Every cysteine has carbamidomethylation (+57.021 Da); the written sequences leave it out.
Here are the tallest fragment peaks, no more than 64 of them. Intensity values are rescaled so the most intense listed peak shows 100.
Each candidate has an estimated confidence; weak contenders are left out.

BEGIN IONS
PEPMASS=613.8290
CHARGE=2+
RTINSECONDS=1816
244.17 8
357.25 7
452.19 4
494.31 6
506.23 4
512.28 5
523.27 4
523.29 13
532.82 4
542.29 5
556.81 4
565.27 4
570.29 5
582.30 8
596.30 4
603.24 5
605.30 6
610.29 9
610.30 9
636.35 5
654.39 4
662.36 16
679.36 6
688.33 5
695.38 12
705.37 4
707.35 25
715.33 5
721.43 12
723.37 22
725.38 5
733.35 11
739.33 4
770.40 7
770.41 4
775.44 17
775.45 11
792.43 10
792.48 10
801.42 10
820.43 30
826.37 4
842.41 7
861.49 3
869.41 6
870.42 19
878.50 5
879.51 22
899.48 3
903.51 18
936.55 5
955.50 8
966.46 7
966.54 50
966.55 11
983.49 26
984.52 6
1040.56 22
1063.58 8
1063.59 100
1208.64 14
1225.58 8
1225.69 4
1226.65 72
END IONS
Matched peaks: 662.36 is y(5), 775.44 is y(6), 903.51 is y(7), 1040.56 is y(8), 452.19 is b(4), 565.27 is b(5), 512.28 is y(8)-17^2+, 605.30 is prec-17^2+
First choice: DAHQLYNIPR - 90%
PTMs: none
Elemental formula: C54H83N17O16
Precursor mass error: +18.8 ppm
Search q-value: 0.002
Observed mass: 1225.643 Da

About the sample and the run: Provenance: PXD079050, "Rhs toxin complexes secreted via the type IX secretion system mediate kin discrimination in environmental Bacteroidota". Taxon: Chryseobacterium nematophagum. Conditions of this sample: material: culture supernatant (secreted proteins); genotype: wild type; time: overnight culture; extract: TCA precipitation. Enzymatic digestion was performed using trypsin. Source instrument: timsTOF HT.